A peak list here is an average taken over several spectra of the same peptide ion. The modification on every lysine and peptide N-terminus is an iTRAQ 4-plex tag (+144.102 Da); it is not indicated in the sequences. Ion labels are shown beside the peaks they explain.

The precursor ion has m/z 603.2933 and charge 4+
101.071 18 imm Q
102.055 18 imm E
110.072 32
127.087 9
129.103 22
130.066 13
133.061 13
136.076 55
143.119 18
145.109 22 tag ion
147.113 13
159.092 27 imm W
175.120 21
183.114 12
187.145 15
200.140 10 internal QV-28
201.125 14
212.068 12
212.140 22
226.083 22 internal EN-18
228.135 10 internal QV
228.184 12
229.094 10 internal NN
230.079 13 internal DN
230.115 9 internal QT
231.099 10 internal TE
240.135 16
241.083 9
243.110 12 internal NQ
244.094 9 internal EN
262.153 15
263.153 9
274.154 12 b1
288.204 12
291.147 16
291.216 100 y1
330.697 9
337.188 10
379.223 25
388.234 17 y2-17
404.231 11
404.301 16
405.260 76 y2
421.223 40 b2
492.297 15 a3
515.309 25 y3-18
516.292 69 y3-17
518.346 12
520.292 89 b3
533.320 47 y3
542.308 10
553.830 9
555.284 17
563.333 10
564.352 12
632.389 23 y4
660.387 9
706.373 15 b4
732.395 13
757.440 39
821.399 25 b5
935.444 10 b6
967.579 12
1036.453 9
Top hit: EFVWDNNQTEENQVQNK
Posterior probability: 99%
Mods: only the fixed ones | Order taken from the database: N7-Q13

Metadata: Sample source (organism): Plasmodium falciparum. Fragmentation was done with HCD.